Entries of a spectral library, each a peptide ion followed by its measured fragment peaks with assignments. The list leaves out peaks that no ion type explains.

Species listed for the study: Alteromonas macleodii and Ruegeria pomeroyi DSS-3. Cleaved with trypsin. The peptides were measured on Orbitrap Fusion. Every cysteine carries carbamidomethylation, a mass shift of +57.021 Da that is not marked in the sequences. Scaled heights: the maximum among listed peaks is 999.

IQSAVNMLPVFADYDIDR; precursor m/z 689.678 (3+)
169.133   551 internal PV-CO; 175.119   428 y1;
191.117   63 internal FA-CO; 197.128   365 internal PV;
214.118   61 internal VN; 219.113   55 internal FA;
225.123   42 b2-NH3; 242.149   195 b2;
246.090   78 internal NM; 258.144   43 internal SAV;
273.119   47 y2-NH3; 279.097   50 internal DY;
290.145   62 y2; 329.182   63 b3;
334.140   43 internal FAD; 344.196   99 internal PVF;
345.158   43 internal VNM; 359.173   78 internal NML;
372.187   55 internal SAVN; 382.207   48 b4-H2O;
386.201   89 y3-NH3; 394.123   41 internal DYD;
400.218   66 b4; 403.230   337 y3;
518.255   98 y4; 530.259   59 internal PVFAD;
596.307   115 b6-NH3; 605.793   51 y10 2+;
613.331   266 b6; 681.318   447 y5;
726.355   59 b7-H2O; 727.343   85 b7-NH3;
744.369   275 b7; 796.346   303 y6;
857.456   50 b8; 867.383   333 y7;
1014.450   642 y8; 1113.521   163 y9;
1210.571   999 y10
Chance of being right: 99%

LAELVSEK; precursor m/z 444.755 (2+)
157.133   999 a2; 173.092   62 internal AE-CO;
185.128   622 b2; 185.163   57 internal LV-CO;
187.108   49 internal VS; 189.087   47 internal SE-CO;
199.071   33 internal SE-H2O; 201.087   165 internal AE;
213.159   50 internal LV; 215.139   179 internal EL-CO;
217.081   54 internal SE; 243.133   156 internal EL;
258.144   134 y2-H2O; 276.155   153 y2;
286.176   98 a3; 314.171   315 b3;
324.191   48 internal ELV-H2O; 342.201   46 internal ELV;
345.175   49 y3-H2O; 363.187   781 y3;
413.238   49 internal AELV; 462.255   374 y4;
575.341   300 y5; 686.370   161 y6-H2O;
704.376   820 y6; 775.418   623 y7
Chance of being right: 99%

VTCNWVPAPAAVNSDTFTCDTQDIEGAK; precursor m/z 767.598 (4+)
159.091   310 W immonium; 169.097   999 internal PA;
171.113   151 internal AV; 173.128   142 a2;
197.127   278 internal VP; 200.139   157 y2-H2O;
201.123   530 b2; 202.082   148 internal NS;
229.118   390 internal DI; 240.134   940 internal APA;
249.122   273 internal TF; 262.085   433 internal TC;
275.170   739 y3; 311.171   156 internal APAA;
337.185   339 internal PAPA; 339.201   290 internal PAAV;
376.127   329 internal TCN; 377.110   156 internal TCD;
386.201   285 y4-H2O; 400.197   156 internal NWV;
404.213   719 y4; 408.223   422 internal PAPAA;
461.160   296 internal CNW; 517.297   478 y5;
562.208   285 internal TCNW; 632.326   688 y6;
643.269   287 b5-H2O; 644.250   488 b5-NH3;
661.277   797 b5; 742.337   149 b6-H2O;
743.328   578 y13 2+; 760.353   890 b6;
861.429   822 y8; 928.435   322 b8;
976.458   968 y9; 1136.484   689 y10;
1167.571   159 b11; 1237.541   737 y11;
1384.597   336 y12
Chance of being right: 99%

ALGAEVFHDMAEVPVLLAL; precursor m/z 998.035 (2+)
157.133   52 a2; 169.133   421 internal VP-CO;
185.128   126 b2; 197.128   697 internal VP;
199.181   59 internal LL-CO; 201.087   29 internal AE;
203.138   58 y2; 227.175   73 internal LL;
242.148   49 b3; 296.196   64 internal VPV;
310.212   709 internal PVL; 423.296   177 internal PVLL;
429.310   39 y4; 494.331   124 internal PVLLA;
541.292   46 b6; 636.288   348 b12 2+;
685.821   51 b13 2+; 686.321   71 b13 2+ 13C;
734.346   61 b14 2+; 825.419   51 b8;
1071.504   74 b10; 1142.532   136 b11;
1271.575   579 b12; 1370.635   999 b13
Chance of being right: 99%